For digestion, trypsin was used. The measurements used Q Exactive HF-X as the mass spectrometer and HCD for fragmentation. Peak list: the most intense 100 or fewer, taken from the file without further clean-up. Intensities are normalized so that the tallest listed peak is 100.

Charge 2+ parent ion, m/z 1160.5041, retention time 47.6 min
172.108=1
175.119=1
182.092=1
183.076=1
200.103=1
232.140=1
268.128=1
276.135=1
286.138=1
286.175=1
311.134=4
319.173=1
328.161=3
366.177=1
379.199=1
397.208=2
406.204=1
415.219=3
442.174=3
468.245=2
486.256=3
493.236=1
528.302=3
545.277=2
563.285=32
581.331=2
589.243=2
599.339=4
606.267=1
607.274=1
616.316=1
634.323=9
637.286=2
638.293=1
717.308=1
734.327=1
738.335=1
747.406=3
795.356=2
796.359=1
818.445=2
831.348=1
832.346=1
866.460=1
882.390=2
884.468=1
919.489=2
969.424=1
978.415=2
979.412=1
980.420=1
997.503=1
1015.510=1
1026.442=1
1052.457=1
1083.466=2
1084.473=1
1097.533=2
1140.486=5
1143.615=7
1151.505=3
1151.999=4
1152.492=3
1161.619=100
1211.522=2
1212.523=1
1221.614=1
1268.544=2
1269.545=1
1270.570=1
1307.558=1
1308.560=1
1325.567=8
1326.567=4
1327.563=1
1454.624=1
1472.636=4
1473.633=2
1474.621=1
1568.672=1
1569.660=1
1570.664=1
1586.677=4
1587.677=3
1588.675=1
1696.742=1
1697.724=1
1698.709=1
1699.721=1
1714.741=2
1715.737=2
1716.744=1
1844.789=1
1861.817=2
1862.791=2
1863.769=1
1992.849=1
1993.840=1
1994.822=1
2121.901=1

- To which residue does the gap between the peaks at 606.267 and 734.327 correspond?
  Peak-to-peak difference 128.060; matches glutamine (Q), residue mass 128.059.

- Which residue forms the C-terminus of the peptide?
  R (arginine).

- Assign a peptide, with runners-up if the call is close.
  QAQMFQNFGGAGGGSSGTGSSSSGR
Probability: 0.99

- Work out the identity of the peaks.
  172.108: a2, 175.119: y1, 182.092: b2-H2O, 183.076: b2-NH3, 200.103: b2, 232.140: y2, 276.135: internal-FQ, 311.134: b3-NH3, 319.173: y3, 328.161: b3, 406.204: y4, 442.174: b4-NH3, 493.236: y5, 589.243: b5-NH3, 606.267: b5, 607.274: b5 isotope, 637.286: y7, 638.293: y7 isotope, 717.308: b6-NH3, 734.327: b6, 738.335: y8, 795.356: y9, 796.359: y9 isotope, 831.348: b7-NH3, 832.346: b7-NH3 isotope, 882.390: y10, 969.424: y11, 978.415: b8-NH3, 979.412: b8-NH3 isotope, 980.420: b8-NH3 2nd isotope, 1026.442: y12, 1052.457: b9, 1083.466: y13, 1084.473: y13 isotope, 1140.486: y14, 1151.505: precursor-H2O++, 1151.999: precursor-H2O++ isotope, 1152.492: precursor-H2O++ 2nd isotope, 1211.522: y15, 1212.523: y15 isotope, 1268.544: y16, 1269.545: y16 isotope, 1307.558: y17-H2O, 1308.560: y17-H2O isotope, 1325.567: y17, 1326.567: y17 isotope, 1327.563: y17 2nd isotope, 1454.624: y18-H2O, 1472.636: y18, 1473.633: y18 isotope, 1568.672: y19-H2O, 1569.660: y19-NH3, 1570.664: y19-NH3 isotope, 1586.677: y19, 1587.677: y19 isotope, 1588.675: y19 2nd isotope, 1697.724: y20-NH3, 1714.741: y20, 1715.737: y20 isotope, 1716.744: y20 2nd isotope, 1844.789: y21-NH3, 1861.817: y21, 1992.849: y22, 1993.840: y22 isotope

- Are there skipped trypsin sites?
  It has none.

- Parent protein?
  Transcription factor 20 (Tcf20, Q9EPQ8), residues 34 to 58.

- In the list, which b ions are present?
  b2, b3, b5, b6 and b9.